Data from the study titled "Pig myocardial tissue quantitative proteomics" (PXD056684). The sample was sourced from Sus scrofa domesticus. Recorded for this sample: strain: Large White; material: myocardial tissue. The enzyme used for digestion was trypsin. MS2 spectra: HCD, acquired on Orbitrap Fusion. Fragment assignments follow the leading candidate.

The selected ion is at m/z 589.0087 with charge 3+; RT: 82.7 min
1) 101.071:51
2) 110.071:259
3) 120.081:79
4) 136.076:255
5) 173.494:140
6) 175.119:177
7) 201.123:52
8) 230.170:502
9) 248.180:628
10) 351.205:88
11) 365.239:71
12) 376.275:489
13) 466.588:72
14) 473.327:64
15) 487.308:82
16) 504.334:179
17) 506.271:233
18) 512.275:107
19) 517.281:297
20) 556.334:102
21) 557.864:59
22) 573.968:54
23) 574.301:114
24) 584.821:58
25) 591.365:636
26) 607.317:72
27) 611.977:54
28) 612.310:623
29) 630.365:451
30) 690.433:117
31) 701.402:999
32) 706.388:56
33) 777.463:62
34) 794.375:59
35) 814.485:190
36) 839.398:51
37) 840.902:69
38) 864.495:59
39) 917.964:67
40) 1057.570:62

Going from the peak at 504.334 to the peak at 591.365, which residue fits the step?
That is a gap of 87.031, so it matches serine (S) (residue mass 87.032).

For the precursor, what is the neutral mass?
1764.004 Da, which is the difference m/z − 1.00728 multiplied by 3.

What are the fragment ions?
| m/z | ion |
|---|---|
| 701.402 | b5 |
| 591.365 | y3 |
| 230.170 | intact tag |
| 376.275 | y1 |
| 630.365 | b4 |
| 517.281 | b3 |
| 814.485 | b6 |
| 504.334 | y2 |
| 690.433 | y4 |
| 487.308 | y2-NH3 |
| 777.463 | y5 |
| 1057.570 | b9-H2O |
| 864.495 | y6 |
| 201.123 | internal-LS |
| 101.071 | Imm-Q |

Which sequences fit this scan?
[TMT6plex]-ASELALSSSVSQK[TMT6plex], 99%

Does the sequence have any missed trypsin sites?
It has none.

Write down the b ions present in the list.
b3, b4, b5 and b6.

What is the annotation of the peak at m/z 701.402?
The ion b5 gives the peak at m/z 701.402; it corresponds to the first 5 residues (ASELA), charge 1+.